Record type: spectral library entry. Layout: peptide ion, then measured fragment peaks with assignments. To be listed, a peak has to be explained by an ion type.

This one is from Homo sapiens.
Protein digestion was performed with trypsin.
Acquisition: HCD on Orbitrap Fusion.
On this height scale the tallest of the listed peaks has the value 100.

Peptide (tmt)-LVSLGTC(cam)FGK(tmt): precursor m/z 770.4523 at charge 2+
120.080(4) "Imm-F"|230.169(100) "intact tag"|315.258(23) "a1"|343.253(59) "b1"|
376.275(11) "y1"|414.327(7) "a2"|433.297(17) "y2"|442.321(29) "b2"|
501.354(3) "a3"|511.341(5) "b3-18"|529.353(32) "b3"|580.367(14) "y3"|
614.442(7) "a4"|624.422(4) "b4-18"|642.434(9) "b4"|699.462(9) "b5"|
740.392(14) "y4"|761.447(3) "precursor-18(2+)"|761.948(4) "precursor-17(2+)"|782.492(2) "b6-18"|
800.508(5) "b6"|841.440(8) "y5"|880.441(2) "y6-18"|898.460(28) "y6"|
932.540(4) "a7"|942.525(2) "b7-18"|960.528(4) "b7"|1011.549(12) "y7"|
1098.579(25) "y8"|1107.594(4) "b8"|1164.616(2) "b9"|1197.646(17) "y9"
Estimated probability: 99%

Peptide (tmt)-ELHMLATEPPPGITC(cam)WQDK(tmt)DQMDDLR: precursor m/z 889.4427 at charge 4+
155.081(14) "int. PG"|167.117(9) "int. PP-28"|175.118(25) "y1"|195.112(8) "int. PP"|
227.102(8) "int. EP"|230.169(28) "intact tag"|252.133(6) "int. PPG"|268.165(8) "int. PGI"|
288.202(85) "y2"|305.180(100) "b3(2+)"|359.211(14) "b1"|370.700(67) "b4(2+)"|
403.229(16) "y3"|427.242(34) "b5(2+)"|462.761(28) "b6(2+)"|472.296(34) "b2"|
504.279(32) "b7-18(2+)"|568.799(5) "b8-18(2+)"|581.360(14) "a3"|609.353(74) "b3"|
625.322(9) "y8(2+)"|712.400(5) "a4"|740.395(37) "b4"|768.700(21) "y17(3+)"|
777.354(23) "y6"|839.907(5) "y11(2+)"|853.479(21) "b5"|924.515(15) "b6"|
970.445(11) "y13(2+)"|1007.549(10) "b7-18"|1025.565(6) "b7"|1095.516(7) "y16-17(2+)"|
1104.026(37) "y16(2+)"|1136.584(7) "b8-18"|1144.039(5) "y17-17(2+)"|1152.549(30) "y17(2+)"|
1201.078(11) "y18(2+)"|1249.637(12) "y8"
Estimated probability: 99%